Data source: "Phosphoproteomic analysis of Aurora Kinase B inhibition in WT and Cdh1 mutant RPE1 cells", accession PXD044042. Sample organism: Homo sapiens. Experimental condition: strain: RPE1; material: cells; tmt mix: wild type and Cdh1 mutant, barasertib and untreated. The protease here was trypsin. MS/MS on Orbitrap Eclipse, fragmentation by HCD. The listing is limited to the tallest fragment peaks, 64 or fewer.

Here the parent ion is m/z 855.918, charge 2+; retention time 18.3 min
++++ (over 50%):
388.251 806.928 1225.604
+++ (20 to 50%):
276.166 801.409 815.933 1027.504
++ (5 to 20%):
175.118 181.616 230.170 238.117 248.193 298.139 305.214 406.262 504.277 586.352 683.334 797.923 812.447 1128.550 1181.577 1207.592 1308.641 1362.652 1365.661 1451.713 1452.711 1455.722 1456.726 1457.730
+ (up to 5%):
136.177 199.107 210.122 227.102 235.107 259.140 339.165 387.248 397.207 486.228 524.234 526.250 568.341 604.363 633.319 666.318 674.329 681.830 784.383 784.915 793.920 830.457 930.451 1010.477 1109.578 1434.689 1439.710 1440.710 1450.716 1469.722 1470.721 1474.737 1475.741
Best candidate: [+304.2071]-T[+79.9663]PTPEPAEVETR
Confidence in the match: 99%
Other candidates: nothing close
Elemental formula: C64[13C]7H117N16[15N]2O28P
Monoisotopic mass: 1709.8198 Da
Cleavages seen: 9 of 11
Protein match: Nuclear receptor-binding protein (NRBP1, Q9UHY1)
Residues: 431-442
Stretches of unproven order: P6-A7, V9-E10
Peak identities:
| m/z | ion |
|---|---|
| 175.118 | y1 |
| 199.107 | int PT |
| 227.102 | int PE |
| 259.140 | y2-NH3 |
| 276.166 | y2 |
| 298.139 | int EPA |
| 305.214 | cleaved tag |
| 397.207 | int PAEV |
| 486.228 | b1 |
| 504.277 | y4 |
| 524.234 | int PEPAE |
| 526.250 | int PAEVE |
| 586.352 | b3-H3PO4 |
| 633.319 | y5 |
| 666.318 | b3-H2O |
| 784.383 | y7-NH3 |
| 801.409 | y7 |
| 806.928 | precursor-H3PO4²⁺ |
| 812.447 | b5-H3PO4 |
| 930.451 | y8 |
| 1010.477 | y9-NH3 |
| 1027.504 | y9 |
| 1109.578 | b8-H3PO4 |
| 1128.550 | y10 |
| 1207.592 | y11-H2O |
| 1225.604 | y11 |